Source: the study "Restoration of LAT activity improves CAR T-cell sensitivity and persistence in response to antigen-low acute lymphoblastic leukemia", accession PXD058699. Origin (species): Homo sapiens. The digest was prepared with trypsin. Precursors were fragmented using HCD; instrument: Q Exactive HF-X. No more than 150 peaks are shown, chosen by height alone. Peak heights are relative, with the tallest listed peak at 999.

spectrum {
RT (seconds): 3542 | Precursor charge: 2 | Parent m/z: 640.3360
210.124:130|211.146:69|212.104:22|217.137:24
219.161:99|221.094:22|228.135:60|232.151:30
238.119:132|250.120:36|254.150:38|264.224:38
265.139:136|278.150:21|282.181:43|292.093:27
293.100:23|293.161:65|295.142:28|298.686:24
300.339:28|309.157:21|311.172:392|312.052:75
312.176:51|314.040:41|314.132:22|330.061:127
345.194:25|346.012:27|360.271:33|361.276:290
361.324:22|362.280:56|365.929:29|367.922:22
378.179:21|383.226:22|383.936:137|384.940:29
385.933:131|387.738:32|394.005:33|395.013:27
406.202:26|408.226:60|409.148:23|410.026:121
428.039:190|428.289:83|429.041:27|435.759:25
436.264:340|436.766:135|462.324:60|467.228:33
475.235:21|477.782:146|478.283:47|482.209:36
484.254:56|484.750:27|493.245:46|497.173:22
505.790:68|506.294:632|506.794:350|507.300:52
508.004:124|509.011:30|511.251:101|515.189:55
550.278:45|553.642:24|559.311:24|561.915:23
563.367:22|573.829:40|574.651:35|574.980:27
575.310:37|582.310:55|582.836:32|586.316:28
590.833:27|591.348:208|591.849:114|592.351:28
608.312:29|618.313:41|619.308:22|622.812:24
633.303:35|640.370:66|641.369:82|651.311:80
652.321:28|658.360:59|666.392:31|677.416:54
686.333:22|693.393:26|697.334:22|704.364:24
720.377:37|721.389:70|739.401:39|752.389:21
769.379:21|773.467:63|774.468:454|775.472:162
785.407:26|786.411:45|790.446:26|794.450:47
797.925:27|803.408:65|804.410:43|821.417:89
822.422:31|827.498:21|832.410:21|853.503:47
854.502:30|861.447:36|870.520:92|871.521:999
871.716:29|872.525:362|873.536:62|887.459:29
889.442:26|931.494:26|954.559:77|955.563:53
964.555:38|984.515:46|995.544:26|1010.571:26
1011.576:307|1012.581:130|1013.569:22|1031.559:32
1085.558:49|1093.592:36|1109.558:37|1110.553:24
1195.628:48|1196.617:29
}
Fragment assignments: 210.124 b3-H2O | 211.146 internal PI | 212.104 internal PN | 228.135 b3 | 264.224 y2 | 309.157 internal PPN | 311.172 b4-H3PO4 | 312.176 b4-H3PO4 13C | 361.276 y3 | 362.280 y3 13C | 387.738 y7^2 | 408.226 b5-H3PO4 | 409.148 b4 | 436.264 y8^2 | 436.766 y8^2 13C | 462.324 y4 | 477.782 y9-H3PO4^2 | 478.283 y9-H3PO4^2 13C | 506.294 y10-H3PO4^2 | 506.794 y10-H3PO4^2 13C | 507.300 y10-H3PO4^2 13C2 | 511.251 internal PPNTT | 563.367 y5 | 591.348 parent-H3PO4^2 | 591.849 parent-H3PO4^2 13C | 592.351 parent-H3PO4^2 13C2 | 677.416 y6 | 720.377 b8-H3PO4 | 774.468 y7 | 775.472 y7 13C | 821.417 b9-H3PO4 | 822.422 b9-H3PO4 13C | 853.503 y8-H2O | 854.502 y8-H2O 13C | 871.521 y8 | 872.525 y8 13C | 954.559 y9-H3PO4 | 955.563 y9-H3PO4 13C | 1011.576 y10-H3PO4 | 1012.581 y10-H3PO4 13C | 1031.559 b11-H3PO4 | 1109.558 y10 | 1110.553 y10 13C
Assignment: GIGT(+79.97)PPNTTPIK(+4.03)
Match confidence: 0.99
Modifications: phosphorylation on T4 and a SILAC label on K12
Mass error: +4.0 ppm
From protein: Histone-lysine N-methyltransferase NSD2 (NSD2, O96028)
Protein's organism: Homo sapiens